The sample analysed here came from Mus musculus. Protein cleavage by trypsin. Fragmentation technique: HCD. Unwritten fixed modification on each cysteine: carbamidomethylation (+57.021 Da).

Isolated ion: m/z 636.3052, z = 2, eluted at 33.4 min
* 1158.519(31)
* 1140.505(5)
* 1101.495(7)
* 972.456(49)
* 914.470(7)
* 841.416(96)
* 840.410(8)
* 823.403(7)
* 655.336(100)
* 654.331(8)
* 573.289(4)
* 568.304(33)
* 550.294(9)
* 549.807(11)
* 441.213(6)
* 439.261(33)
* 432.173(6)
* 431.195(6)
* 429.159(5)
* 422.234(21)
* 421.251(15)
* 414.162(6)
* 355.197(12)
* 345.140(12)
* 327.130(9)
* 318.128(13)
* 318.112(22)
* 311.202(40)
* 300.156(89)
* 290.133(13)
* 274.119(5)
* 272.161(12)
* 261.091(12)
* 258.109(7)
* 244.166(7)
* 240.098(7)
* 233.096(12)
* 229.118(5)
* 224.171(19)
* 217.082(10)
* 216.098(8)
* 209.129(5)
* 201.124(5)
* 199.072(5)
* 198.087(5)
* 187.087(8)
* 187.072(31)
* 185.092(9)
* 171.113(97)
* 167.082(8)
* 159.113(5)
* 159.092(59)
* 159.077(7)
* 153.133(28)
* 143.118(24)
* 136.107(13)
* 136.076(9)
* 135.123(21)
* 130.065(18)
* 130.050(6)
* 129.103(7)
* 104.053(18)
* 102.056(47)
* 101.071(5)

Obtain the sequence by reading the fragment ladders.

Precursor neutral mass is 1270.596 Da (m/z 636.3052, charge state 2+).

Start at 19.018 (water plus a proton) and follow the y series from the C-terminus:
y1 153.133: +134.115 = K(+6.02)
y2 224.171: +71.038 = A
y3 311.202: +87.031 = S
y4 439.261: +128.059 = Q
y5 568.304: +129.043 = E
y6 655.336: +87.032 = S
y7 841.416: +186.080 = W
y8 972.456: +131.040 = M
y9 1101.495: +129.039 = E
y10 1158.519: +57.024 = G
End of the y ladder to MH+: 113.08 = L/I

b-ion series, N-terminus onward, starting at 1.007 (a proton):
b2 171.113: +170.106 = a gap (could be A + V, or G + L/I, in either order)
b3 300.156: +129.043 = E
b4 431.195: +131.039 = M

The peptide in the match is LGEMWSEQSAK(+6), at 1270.596 Da by calculation. Caveat: nothing in these steps tells L from I.

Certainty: secure, 99%
Annotated peaks:
ion	m/z
imm Q	101.071
imm E	102.056
imm M	104.053
y1-H2O+	135.123
y1-NH3+	136.107
a2+	143.118
y1+	153.133
int SA	159.077
imm W	159.092
b2+	171.113
int GE	187.072
int QS-H2O	198.087
int SE-H2O	199.072
int QS	216.098
int SE	217.082
y2+	224.171
int EM-CO	233.096
int EQ-H2O	240.098
int EQ	258.109
int EM	261.091
a3+	272.161
int WS	274.119
int MW-CO	290.133
b3+	300.156
y3+	311.202
int GEM	318.112
int MW	318.128
int SEQ-H2O	327.130
int SEQ	345.140
y4-H2O+	421.251
y4-NH3+	422.234
b4+	431.195
int SEQS	432.173
y4+	439.261
y5-H2O+	550.294
y5+	568.304
y6+	655.336
y7-H2O+	823.403
y7+	841.416
y8+	972.456
y9+	1101.495
y10-H2O+	1140.505
y10+	1158.519